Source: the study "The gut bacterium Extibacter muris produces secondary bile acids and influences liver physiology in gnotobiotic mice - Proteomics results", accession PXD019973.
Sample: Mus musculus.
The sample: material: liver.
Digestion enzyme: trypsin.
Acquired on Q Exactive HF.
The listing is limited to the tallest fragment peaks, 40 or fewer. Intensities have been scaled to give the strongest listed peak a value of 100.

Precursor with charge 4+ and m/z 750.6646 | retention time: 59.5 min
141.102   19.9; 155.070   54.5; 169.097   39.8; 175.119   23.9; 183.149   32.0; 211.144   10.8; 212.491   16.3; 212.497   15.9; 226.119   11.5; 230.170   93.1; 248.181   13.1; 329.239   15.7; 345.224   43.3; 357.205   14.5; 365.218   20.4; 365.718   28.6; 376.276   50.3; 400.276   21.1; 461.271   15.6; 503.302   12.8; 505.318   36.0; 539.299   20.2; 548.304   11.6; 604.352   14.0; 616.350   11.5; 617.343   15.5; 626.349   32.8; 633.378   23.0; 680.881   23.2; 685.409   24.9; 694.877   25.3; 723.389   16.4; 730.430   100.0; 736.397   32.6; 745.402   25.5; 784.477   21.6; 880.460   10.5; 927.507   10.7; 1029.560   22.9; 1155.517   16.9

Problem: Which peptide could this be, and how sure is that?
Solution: [TMT6plex]-VAPTSVHSSVGHTPIATVPAMPQEK[TMT6plex]
Probability correct: 0.99

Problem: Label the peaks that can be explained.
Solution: internal-AP-CO (141.102); internal-AP (169.097); internal-PI-CO (183.149); internal-PI (211.144); internal-PQ (226.119); tag ion (230.170); b1 (329.239); y4-NH3++ (357.205); y4++ (365.718); y1 (376.276); b2 (400.276); b7++ (461.271); y2 (505.318); b9-H2O++ (539.299); b9++ (548.304); y3-NH3 (616.350); b11-H2O++ (617.343); b11++ (626.349); y3 (633.378); b5 (685.409); b12++ (694.877); y4 (730.430); b13-H2O++ (736.397); b13++ (745.402); b6 (784.477); b17-H2O++ (927.507); y7 (1029.560)

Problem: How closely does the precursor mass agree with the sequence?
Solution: From the calculated m/z, 750.6652, an error of -0.8 ppm follows.

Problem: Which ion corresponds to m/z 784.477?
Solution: You are looking at b6 at m/z 784.477, which corresponds to the first 6 residues (VAPTSV), charge 1+.